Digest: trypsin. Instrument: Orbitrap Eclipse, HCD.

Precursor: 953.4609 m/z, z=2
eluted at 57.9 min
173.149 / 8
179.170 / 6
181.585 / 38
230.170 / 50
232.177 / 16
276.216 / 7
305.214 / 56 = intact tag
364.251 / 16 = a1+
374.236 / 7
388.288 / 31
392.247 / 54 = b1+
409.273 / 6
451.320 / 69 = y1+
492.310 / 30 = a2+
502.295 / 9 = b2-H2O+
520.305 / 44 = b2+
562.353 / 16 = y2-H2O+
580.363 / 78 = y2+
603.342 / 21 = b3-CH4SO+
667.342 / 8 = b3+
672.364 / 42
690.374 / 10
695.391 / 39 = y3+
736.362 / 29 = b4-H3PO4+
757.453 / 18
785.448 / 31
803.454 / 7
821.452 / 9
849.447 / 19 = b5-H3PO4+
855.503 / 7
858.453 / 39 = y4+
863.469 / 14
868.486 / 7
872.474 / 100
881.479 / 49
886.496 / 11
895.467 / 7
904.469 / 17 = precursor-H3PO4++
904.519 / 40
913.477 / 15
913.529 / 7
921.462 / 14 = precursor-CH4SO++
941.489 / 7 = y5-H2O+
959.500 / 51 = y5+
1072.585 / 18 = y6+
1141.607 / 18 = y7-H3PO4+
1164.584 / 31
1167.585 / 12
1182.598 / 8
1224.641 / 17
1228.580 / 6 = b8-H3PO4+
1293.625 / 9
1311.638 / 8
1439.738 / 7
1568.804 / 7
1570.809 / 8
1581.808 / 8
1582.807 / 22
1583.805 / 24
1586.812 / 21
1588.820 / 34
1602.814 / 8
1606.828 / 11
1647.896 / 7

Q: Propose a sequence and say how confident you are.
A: (tmtpro)-SQM(ox)S(ph)ITYDEK(tmtpro)
Est. probability: 0.99